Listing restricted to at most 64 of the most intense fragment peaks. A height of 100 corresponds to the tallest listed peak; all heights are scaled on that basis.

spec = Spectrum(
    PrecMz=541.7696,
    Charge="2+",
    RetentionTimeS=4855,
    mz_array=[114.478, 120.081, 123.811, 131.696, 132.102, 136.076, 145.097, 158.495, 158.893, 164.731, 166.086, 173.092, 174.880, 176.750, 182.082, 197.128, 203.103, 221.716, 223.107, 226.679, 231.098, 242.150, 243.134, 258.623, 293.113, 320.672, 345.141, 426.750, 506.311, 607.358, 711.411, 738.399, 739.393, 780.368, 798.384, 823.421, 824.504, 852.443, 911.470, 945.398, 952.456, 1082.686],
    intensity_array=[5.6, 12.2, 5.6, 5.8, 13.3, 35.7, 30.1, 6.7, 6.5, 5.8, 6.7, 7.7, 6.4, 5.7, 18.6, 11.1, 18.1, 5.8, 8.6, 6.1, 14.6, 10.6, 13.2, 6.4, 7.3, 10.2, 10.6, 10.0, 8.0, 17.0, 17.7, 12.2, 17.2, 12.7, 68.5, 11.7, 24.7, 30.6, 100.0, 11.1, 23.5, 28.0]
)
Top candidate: TENMTAFRL
Certainty: 99%
PTMs: none | Mass error: +1.9 ppm | Cleavages seen: 5 of 8 | Protein: Exophilin-5 (EXPH5, Q8NEV8) | Protein positions: 1326-1334 | Organism: Homo sapiens | Stretches of unproven order: T1-E2, A6-R8
Peaks accounted for: y7 = 852.443, a2 = 203.103, y5 = 607.358, b2 = 231.098, y1 = 132.102, Imm-F = 120.081, y6 = 738.399, b3 = 345.141, y4 = 506.311

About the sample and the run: Sample from Homo sapiens. Enzyme field: none; sample not digested. The spectra were recorded on Orbitrap Ascend.